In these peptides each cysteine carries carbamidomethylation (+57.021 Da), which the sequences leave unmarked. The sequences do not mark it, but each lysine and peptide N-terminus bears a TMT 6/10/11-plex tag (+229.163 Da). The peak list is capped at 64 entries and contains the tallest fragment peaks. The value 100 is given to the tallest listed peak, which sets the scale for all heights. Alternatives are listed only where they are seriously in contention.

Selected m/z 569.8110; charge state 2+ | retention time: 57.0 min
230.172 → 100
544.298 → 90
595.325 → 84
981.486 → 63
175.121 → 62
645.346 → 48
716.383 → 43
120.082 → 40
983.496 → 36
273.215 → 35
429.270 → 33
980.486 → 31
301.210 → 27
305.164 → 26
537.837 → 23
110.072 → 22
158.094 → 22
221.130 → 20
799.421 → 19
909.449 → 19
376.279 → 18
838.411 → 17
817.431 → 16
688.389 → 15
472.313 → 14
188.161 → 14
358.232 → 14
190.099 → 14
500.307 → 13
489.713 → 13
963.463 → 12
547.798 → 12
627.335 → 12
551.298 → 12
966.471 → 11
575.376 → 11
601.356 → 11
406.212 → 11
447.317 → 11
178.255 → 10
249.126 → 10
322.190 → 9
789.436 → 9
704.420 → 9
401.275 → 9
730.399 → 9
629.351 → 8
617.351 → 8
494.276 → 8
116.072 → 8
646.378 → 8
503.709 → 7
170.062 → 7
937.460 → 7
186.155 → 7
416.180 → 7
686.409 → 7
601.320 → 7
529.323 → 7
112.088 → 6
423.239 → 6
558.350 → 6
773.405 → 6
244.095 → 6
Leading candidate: AGADTATFR [0.99]
PTMs: only the fixed ones
Theoretical neutral mass: 1137.5981 Da
Precursor mass error: +8.2 ppm
Explained intensity: 63%
Neutral mass: 1137.607 Da
Matched peaks: Imm-R-NH3 = 112.088 | Imm-F = 120.082 | y1-NH3 = 158.094 | y1 = 175.121 | internal TF-CO = 221.130 | tag ion = 230.172 | internal GAD = 244.095 | internal TF = 249.126 | a1 = 273.215 | b1 = 301.210 | y2-NH3 = 305.164 | y2 = 322.190 | b2 = 358.232 | a3 = 401.275 | y3-NH3 = 406.212 | y3 = 423.239 | b3 = 429.270 | y4 = 494.276 | b4 = 544.298 | y5 = 595.325 | a5 = 617.351 | b5-H2O = 627.335 | b5 = 645.346 | a6 = 688.389 | b6 = 716.383 | a7 = 789.436 | b7-H2O = 799.421 | b7 = 817.431 | y8 = 838.411

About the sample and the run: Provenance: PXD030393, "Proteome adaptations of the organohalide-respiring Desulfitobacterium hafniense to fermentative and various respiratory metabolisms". In terms of species, the sample is from Desulfitobacterium hafniense DCB-2. Protease for the digest: trypsin. The peptide ions were fragmented by HCD; the mass spectrometer was Orbitrap Fusion Lumos.